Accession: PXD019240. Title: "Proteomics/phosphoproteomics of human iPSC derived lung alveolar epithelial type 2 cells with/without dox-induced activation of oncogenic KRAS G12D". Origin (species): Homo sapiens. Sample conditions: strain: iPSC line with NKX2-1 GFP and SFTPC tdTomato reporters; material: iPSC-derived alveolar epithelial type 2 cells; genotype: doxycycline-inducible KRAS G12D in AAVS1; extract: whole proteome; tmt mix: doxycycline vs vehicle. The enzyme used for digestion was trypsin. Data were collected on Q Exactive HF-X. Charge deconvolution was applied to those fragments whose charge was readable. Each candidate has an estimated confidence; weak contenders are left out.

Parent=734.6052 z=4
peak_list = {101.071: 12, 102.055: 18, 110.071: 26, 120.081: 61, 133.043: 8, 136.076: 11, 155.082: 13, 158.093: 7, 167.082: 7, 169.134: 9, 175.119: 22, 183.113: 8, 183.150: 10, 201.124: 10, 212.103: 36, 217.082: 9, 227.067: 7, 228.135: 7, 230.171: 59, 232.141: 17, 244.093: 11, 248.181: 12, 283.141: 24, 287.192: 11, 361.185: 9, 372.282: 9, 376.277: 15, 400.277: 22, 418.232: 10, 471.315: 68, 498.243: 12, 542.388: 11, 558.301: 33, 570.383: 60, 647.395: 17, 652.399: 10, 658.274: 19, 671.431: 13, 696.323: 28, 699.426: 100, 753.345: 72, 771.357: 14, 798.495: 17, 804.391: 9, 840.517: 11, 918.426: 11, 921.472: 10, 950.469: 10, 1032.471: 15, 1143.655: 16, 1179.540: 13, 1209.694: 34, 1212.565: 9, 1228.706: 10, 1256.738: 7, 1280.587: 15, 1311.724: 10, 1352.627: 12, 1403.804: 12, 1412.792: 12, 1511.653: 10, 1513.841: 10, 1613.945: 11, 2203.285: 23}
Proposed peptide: [+229.1629]-GIAVEVQDTPNAC[+57.0215]ATFNFLC[+57.0215]HEGR (confident)
Chemical formula: C123[13C]4H196N35[15N]O40S2 | Precursor error: -1.3 ppm | Matched intensity: 67% | Backbone bonds with an ion: 17 of 23 | Protein match: NADH dehydrogenase [ubiquinone] 1 alpha subcomplex assembly factor 3 (NDUFAF3, Q9BU61) | Location: 138-161 | Measured neutral mass: 2934.392 Da | Order not fixed by the main ion series: Q7-A12, C13-A14
Explained peaks: 101.071 is Q immonium, 102.055 is E immonium, 110.071 is H immonium, 120.081 is F immonium, 133.043 is C(cam) immonium, 158.093 is y1-NH3, 175.119 is y1, 212.103 is int(PN), 217.082 is int(DT), 228.135 is int(VQ), 230.171 is intact tag, 232.141 is y2, 244.093 is int(QD), 283.141 is int(PNA), 287.192 is b1, 361.185 is y3, 372.282 is a2, 400.277 is b2, 471.315 is b3, 498.243 is y4, 542.388 is a4, 570.383 is b4, 658.274 is y5, 671.431 is a5, 699.426 is b5, 753.345 is y6-H2O, 771.357 is y6, 798.495 is b6, 918.426 is y7, 1032.471 is y8, 1179.540 is y9, 1280.587 is y10, 1511.653 is y12